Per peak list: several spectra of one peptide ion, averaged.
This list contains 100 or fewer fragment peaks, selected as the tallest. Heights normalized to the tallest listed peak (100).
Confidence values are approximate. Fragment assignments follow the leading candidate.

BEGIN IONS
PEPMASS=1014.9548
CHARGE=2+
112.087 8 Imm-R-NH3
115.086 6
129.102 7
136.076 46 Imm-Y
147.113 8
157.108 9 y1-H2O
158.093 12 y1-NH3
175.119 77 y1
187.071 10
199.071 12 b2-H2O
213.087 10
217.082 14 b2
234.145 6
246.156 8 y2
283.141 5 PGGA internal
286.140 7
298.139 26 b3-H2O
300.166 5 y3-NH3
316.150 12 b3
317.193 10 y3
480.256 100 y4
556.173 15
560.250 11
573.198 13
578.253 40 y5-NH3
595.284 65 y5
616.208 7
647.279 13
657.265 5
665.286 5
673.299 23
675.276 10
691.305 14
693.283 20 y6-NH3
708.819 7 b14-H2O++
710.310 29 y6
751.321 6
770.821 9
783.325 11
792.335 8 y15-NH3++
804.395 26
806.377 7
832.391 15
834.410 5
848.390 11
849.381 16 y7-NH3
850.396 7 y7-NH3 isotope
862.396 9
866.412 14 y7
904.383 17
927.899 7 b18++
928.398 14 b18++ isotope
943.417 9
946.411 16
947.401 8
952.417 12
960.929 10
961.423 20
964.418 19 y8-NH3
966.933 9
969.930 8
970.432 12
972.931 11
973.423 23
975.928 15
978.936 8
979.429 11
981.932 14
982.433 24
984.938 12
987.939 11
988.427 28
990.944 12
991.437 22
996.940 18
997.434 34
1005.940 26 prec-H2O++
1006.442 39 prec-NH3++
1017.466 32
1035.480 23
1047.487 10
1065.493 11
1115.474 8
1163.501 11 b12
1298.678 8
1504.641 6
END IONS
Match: ESVLPGGAIEGDRDDYAAR plus a potassium ion in place of a proton (+37.956 Da), site not determined
Match confidence: 99%
Source protein: Aerobic glycerol-3-phosphate dehydrogenase (glpD, P13035)
Protein positions: 383-401
Taxon: Escherichia coli

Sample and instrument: Sampled organism(s): Escherichia coli. Which fragmentation method? HCD.